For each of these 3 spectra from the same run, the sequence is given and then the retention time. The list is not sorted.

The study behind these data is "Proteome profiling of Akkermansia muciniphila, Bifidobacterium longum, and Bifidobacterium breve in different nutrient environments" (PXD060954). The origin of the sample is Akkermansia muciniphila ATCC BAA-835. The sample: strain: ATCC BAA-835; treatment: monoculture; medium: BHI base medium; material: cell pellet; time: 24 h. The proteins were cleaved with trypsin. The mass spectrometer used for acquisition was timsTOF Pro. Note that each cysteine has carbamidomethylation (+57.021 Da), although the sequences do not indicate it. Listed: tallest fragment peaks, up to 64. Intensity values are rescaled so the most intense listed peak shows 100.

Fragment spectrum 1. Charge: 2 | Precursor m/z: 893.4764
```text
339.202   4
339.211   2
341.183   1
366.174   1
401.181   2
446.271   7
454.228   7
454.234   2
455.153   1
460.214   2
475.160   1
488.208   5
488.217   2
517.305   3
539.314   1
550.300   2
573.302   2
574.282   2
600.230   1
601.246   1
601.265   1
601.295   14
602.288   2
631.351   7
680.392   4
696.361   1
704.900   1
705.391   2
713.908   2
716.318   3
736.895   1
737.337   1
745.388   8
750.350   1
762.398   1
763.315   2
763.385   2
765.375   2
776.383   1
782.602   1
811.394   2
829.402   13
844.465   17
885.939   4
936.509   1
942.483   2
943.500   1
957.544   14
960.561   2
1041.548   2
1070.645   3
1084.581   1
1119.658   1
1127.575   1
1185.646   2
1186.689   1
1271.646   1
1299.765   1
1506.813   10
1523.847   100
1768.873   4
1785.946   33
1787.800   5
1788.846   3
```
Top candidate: DFPQIDILVNNAGITR (99%)
Peak annotations: y4 446.27; y5 +A 517.31; y6 +N 631.35; y7 +N 745.39; y8 +V 844.47; y9 +L 957.54; y10 +I 1070.65; y11 +D 1185.65; y13++ +QI 713.91; y14 +P 1523.85; b4 488.22; b5 +I 601.30; b6 +D 716.32; b7 +I 829.40; b8 +L 942.48; b9 +V 1041.55; y13-H2O++ 704.90; y13-NH3++ 705.39; y14-NH3 1506.81; b7-H2O 811.39; a4 460.21; a5 573.30; parent 1785.95; int PQI 339.20; int PQID 454.23; int PQIDIL 680.39
Elution time: 24.2 minutes

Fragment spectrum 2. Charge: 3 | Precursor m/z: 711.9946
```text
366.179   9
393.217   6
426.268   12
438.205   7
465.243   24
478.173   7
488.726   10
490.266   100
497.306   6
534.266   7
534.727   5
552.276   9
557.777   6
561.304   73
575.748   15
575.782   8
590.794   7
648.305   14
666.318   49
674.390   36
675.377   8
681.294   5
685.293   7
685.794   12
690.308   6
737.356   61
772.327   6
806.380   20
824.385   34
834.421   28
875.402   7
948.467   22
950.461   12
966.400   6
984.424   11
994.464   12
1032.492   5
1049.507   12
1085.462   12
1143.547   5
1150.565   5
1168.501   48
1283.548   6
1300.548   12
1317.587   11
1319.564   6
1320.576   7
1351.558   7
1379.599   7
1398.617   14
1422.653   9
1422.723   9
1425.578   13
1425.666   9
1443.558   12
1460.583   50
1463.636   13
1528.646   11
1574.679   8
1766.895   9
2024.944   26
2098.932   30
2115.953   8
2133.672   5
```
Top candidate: HDIVSNASCTTNCLAPM(+15.99)VK (99%)
Peak annotations: y3 +M(+15.99)VK 393.22; y4 +P 490.27; y5 +A 561.30; y6 +L 674.39; y7 +C 834.42; y8 +N 948.47; y9 +T 1049.51; y10 +T 1150.57; y10++ 575.78; b3 +HDI 366.18; b4 +V 465.24; b5 +S 552.28; b6 +N 666.32; b7 +A 737.36; b8 +S 824.39; b9 +C 984.42; b10 +T 1085.46; b12 +TN 1300.55; b13 +C 1460.58; y4-CH4SO 426.27; y5-CH4SO 497.31; y9-NH3 1032.49; y12-H2O 1379.60; y12-H2O++ 690.31; b5-H2O 534.27; b6-H2O 648.31; b8-H2O 806.38; b9-H2O 966.40; b10-NH3++ 534.73; b11-H2O 1168.50; b13-NH3 1443.56
Elution time: 13.2 minutes

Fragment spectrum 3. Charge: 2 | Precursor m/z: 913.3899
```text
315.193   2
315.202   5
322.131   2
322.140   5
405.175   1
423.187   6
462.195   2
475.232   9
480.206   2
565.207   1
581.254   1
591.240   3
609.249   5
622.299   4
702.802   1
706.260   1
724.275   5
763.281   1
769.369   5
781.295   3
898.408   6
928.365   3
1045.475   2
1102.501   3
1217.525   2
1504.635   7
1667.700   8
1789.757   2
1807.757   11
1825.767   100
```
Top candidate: TGYTGEDGFEFFCPAK (99%)
Peak annotations: y3 +PAK 315.20; y4 +C 475.23; y5 +F 622.30; y6 +F 769.37; y7 +E 898.41; y8 +F 1045.48; y9 +G 1102.50; y10 +D 1217.53; y13 +TGE 1504.64; y14 +Y 1667.70; b3 +TGY 322.14; b4 +T 423.19; b5 +G 480.21; b6 +E 609.25; b7 +D 724.28; b8 +G 781.30; b9 +F 928.37; b4-H2O 405.18; b5-H2O 462.20; b6-H2O 591.24; b7-H2O 706.26; b8-H2O 763.28; a6 581.25; parent 1825.77
Elution time: 20.7 minutes